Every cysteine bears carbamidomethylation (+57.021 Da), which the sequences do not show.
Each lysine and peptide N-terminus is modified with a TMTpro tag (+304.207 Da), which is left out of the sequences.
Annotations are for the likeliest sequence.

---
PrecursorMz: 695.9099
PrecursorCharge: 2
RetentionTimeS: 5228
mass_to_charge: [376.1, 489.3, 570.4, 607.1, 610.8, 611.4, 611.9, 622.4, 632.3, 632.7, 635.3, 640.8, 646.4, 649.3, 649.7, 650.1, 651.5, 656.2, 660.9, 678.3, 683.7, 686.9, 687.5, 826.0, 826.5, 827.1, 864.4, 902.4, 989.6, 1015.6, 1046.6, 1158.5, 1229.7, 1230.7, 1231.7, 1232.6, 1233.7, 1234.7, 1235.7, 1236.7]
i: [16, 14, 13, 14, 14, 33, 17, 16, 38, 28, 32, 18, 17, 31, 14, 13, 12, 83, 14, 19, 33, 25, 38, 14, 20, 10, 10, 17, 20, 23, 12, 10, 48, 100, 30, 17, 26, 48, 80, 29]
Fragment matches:
ion	m/z
y8	902.4
y9	1015.6
b1	376.1
b2	489.3
b6	989.6
b7	1046.6
precursor-H2O²⁺	686.9
Candidate: ALNSWLGLGR - 90%
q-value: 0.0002
Order taken from the database: N3-L6, L8-R10

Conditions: Sample from Streptomyces formicae. Recorded for this sample: material: whole-cell biomass; medium: SFM agar; time: 5 days growth. Enzyme used for proteolysis: trypsin. Precursors were fragmented using CID; instrument: Orbitrap Eclipse. The fragment scans are low resolution (about ±0.5 m/z).